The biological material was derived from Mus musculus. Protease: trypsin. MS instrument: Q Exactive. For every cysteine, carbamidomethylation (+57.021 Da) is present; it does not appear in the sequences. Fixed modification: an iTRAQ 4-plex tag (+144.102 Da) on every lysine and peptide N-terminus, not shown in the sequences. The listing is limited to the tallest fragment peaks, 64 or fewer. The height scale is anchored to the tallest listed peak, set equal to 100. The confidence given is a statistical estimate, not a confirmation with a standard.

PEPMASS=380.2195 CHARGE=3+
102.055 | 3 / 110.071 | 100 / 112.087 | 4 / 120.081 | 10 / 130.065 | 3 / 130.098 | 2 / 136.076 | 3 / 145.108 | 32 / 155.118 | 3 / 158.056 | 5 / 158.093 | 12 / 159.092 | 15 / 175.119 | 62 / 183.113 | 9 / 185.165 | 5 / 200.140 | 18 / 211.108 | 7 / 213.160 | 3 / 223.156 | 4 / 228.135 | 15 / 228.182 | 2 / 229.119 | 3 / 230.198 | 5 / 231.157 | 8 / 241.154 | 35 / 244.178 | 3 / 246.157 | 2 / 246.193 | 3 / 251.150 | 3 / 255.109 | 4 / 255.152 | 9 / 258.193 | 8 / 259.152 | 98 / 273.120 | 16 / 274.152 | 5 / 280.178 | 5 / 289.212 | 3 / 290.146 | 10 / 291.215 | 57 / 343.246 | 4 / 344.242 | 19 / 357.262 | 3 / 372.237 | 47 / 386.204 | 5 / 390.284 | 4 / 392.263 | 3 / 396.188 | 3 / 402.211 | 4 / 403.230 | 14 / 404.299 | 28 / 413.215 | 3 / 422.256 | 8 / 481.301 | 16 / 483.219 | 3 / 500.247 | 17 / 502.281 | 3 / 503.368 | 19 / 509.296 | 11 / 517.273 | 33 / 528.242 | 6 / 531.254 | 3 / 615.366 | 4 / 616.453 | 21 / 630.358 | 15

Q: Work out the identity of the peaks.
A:
m/z 175.119: y1 +R
m/z 290.146: y2 +D
m/z 403.230: y3 +L
m/z 517.273: y4 +N
m/z 630.358: y5 +L
m/z 259.152: b1 +N
m/z 372.237: b2 +I
m/z 509.296: b3 +H
m/z 255.152: b3++
m/z 158.093: y1-NH3
m/z 273.120: y2-NH3
m/z 386.204: y3-NH3
m/z 500.247: y4-NH3
m/z 231.157: a1
m/z 344.242: a2
m/z 481.301: a3
m/z 200.140: LN-CO internal
m/z 223.156: IH-CO internal
m/z 228.135: LN internal
m/z 229.119: LD internal
m/z 251.150: IH internal
m/z 110.071: Imm-H
m/z 112.087: Imm-R-NH3
m/z 145.108: intact tag

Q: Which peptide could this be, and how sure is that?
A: NIHLNLDR, 99%